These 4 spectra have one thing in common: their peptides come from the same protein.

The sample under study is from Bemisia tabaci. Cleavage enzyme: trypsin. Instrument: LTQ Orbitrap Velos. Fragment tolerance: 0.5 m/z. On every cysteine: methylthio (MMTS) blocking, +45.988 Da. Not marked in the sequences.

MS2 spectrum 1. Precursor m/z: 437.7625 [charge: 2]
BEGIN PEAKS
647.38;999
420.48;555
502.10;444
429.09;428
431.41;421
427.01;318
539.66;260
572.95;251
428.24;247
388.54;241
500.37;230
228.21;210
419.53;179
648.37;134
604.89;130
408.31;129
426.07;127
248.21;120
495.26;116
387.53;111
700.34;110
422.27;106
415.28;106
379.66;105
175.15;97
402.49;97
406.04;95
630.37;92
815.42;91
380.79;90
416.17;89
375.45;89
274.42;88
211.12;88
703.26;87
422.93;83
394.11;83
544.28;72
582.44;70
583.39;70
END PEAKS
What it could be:
1. VQM(ox)ILVR | 99%
Peak identities: 647.38 (y5); 429.09 (precursor-H2O^2); 388.54 (y6^2); 500.37 (y4); 228.21 (b2); 648.37 (y5 13C); 700.34 (b6); 175.15 (y1); 630.37 (y5-NH3); 211.12 (b2-NH3); 583.39 (b5-H2O)

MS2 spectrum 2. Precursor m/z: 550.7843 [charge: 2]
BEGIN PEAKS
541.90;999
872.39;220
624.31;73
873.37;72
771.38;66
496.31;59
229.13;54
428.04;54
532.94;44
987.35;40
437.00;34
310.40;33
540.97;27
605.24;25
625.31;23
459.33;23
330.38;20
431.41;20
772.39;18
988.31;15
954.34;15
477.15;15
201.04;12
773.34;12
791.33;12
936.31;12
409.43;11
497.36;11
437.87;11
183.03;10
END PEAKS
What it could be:
1. IDTFQSVYK | 99%
Peak identities: 541.90 (precursor-H2O^2); 872.39 (y7); 624.31 (y5); 873.37 (y7 13C); 771.38 (y6); 496.31 (y4); 229.13 (b2); 987.35 (y8); 605.24 (b5); 625.31 (y5 13C); 459.33 (b4-H2O); 772.39 (y6 13C); 988.31 (y8 13C); 477.15 (b4); 201.04 (a2); 791.33 (b7); 497.36 (y4 13C)

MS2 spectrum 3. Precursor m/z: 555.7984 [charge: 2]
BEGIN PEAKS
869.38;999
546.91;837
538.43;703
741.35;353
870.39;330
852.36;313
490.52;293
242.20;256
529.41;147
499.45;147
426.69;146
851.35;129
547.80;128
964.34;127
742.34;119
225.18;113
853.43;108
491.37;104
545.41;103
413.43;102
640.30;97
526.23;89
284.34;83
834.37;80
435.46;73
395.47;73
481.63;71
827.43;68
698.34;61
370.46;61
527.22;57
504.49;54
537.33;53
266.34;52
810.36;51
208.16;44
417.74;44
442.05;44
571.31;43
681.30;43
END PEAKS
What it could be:
1. LQQTNLEHK | 99%
Peak identities: 869.38 (y7); 546.91 (precursor-H2O^2); 741.35 (y6); 870.39 (y7 13C); 852.36 (y7-NH3); 242.20 (b2); 499.45 (y8^2); 851.35 (y7-H2O); 964.34 (b8); 742.34 (y6 13C); 225.18 (b2-NH3); 853.43 (y7-NH3 13C); 413.43 (y3); 640.30 (y5); 526.23 (y4); 284.34 (y2); 435.46 (y7^2); 827.43 (b7); 698.34 (b6); 810.36 (b7-NH3); 681.30 (b6-NH3)

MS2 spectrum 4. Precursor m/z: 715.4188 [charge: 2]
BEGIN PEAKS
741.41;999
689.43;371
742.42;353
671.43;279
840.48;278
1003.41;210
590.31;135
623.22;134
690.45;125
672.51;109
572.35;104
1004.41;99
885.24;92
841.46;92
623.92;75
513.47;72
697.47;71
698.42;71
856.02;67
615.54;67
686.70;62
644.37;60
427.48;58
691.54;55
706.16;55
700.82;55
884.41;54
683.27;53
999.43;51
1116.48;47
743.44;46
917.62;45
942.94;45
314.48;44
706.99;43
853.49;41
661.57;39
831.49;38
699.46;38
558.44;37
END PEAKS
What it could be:
1. SIIIYVPMPQLR | 99%
Peak identities: 741.41 (y6); 689.43 (b6); 742.42 (y6 13C); 671.43 (b6-H2O); 840.48 (y7); 1003.41 (y8); 590.31 (b5); 690.45 (b6 13C); 672.51 (b6-H2O 13C); 572.35 (b5-H2O); 1004.41 (y8 13C); 841.46 (y7 13C); 615.54 (y10^2); 644.37 (y5); 1116.48 (y9); 917.62 (b8)

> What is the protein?
40S ribosomal protein S7 (BEMITA_LOCUS4125, A0A9P0A6A3).

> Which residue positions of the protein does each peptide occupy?
SIIIYVPMPQLR (96-107), VQMILVR (112-118), LQQTNLEHK (198-206), IDTFQSVYK (207-215).

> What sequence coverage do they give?
They cover 37 of 231 residues (16%).